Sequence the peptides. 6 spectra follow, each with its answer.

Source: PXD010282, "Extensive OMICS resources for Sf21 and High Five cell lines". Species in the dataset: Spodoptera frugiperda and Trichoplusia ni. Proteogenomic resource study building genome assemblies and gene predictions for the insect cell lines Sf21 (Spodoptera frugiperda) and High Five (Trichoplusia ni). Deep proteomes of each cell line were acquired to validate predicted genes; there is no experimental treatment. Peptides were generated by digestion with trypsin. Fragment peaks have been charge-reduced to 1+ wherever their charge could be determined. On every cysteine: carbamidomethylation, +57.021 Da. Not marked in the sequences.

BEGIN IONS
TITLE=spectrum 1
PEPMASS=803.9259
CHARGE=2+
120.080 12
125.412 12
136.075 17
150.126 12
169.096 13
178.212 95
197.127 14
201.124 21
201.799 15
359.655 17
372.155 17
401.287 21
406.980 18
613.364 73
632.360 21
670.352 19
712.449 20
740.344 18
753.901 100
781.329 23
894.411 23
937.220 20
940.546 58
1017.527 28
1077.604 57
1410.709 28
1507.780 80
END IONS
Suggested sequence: VPACTHDLVPDLLR isolated at M+1
Confidence in the match: 99%
Other candidates: none
Annotated peaks: 401.287 y3, 613.364 y5, 940.546 y8, 1077.604 y9, 753.901 y13++, 197.127 b2, 781.329 b7, 894.411 b8, 169.096 PA internal

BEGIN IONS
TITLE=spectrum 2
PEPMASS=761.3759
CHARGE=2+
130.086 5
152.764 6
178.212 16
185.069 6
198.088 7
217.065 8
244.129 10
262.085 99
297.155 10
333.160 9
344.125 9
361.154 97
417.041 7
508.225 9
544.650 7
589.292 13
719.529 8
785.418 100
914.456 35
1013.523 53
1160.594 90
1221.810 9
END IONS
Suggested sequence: M(ox)NVFVEPVNEQAK isolated at M+1
Confidence in the match: 99%
Other candidates: none
Organism: Trichoplusia ni
Annotated peaks: 589.292 y5, 785.418 y7, 914.456 y8, 1013.523 y9, 1160.594 y10, 262.085 b2, 361.154 b3, 508.225 b4, 130.086 y1-NH3, 198.088 b2-CH4SO, 297.155 b3-CH4SO, 344.125 b3-NH3, 333.160 a3

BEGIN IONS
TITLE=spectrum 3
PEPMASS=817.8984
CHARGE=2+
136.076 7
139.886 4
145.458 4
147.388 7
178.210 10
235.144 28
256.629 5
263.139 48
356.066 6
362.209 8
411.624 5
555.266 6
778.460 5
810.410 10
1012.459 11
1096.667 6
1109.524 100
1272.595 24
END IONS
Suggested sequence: VYVYPSDGAVSASYR isolated at M+1
Confidence in the match: 90%
Other candidates: none
Organism: Trichoplusia ni
Annotated peaks: 810.410 y8, 1109.524 y11, 555.266 y11++, 1272.595 y12, 263.139 b2, 362.209 b3, 235.144 a2, 136.076 imm(Y)

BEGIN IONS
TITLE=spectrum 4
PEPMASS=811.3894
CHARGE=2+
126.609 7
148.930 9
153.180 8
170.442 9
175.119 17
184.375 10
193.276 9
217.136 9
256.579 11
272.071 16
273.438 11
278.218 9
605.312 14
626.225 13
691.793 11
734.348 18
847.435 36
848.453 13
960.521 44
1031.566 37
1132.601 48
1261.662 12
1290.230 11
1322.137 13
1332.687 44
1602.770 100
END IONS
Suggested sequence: QCAETALLEGELMR isolated at M+1
Confidence in the match: 99%
Other candidates: none
Organism: Trichoplusia ni
Annotated peaks: 175.119 y1, 605.312 y5, 734.348 y6, 847.435 y7, 960.521 y8, 1031.566 y9, 1132.601 y10, 1261.662 y11, 1332.687 y12, 272.071 b2-NH3

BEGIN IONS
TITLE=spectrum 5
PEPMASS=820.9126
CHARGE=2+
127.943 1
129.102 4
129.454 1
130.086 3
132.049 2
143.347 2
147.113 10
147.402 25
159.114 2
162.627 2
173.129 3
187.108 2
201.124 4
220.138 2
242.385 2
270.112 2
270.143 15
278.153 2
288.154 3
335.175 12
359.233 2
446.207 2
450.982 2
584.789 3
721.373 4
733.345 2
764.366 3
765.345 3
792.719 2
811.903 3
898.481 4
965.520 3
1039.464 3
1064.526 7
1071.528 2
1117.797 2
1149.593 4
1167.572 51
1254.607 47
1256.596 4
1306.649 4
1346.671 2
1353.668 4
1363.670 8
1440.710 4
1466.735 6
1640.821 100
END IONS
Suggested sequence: LSSVSPGDTVVIEGMK plus a sodium ion in place of a proton (+21.982 Da), site not determined
Confidence in the match: 90%
Other candidates: none
Organism: Trichoplusia ni
Annotated peaks: 147.113 y1, 278.153 y2, 335.175 y3, 1167.572 y11, 1254.607 y12, 1353.668 y13, 1440.710 y14, 764.366 y15++, 201.124 b2, 288.154 b3, 765.345 b8, 1064.526 b11, 1306.649 b13, 1363.670 b14, 129.102 y1-H2O, 130.086 y1-NH3, 446.207 y4-H2O, 270.143 b3-H2O, 173.129 a2, 811.903 precursor-H2O++, 1640.821 precursor, 159.114 SV-CO internal, 187.108 SV internal

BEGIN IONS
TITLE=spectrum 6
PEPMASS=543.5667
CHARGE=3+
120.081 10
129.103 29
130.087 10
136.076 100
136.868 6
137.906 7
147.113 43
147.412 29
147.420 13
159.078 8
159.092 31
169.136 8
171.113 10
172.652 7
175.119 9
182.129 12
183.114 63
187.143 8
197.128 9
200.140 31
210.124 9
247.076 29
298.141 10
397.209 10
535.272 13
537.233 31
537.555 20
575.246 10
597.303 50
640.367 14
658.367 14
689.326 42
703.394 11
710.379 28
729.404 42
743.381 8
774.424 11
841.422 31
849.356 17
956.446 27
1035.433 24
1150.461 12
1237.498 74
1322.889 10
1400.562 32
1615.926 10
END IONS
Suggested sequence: QVYSDWCHEFEK isolated at M+1
Confidence in the match: 99%
Other candidates: none
Annotated peaks: 147.113 y1, 689.326 y5, 849.356 y6, 1035.433 y7, 1150.461 y8, 1237.498 y9, 1400.562 y10, 129.103 y1-H2O, 130.087 y1-NH3, 210.124 b2-H2O, 575.246 b5-H2O, 200.140 a2, 537.233 precursor-H2O+++, 537.555 precursor-NH3+++, 120.081 imm(F), 136.076 imm(Y), 159.092 imm(W)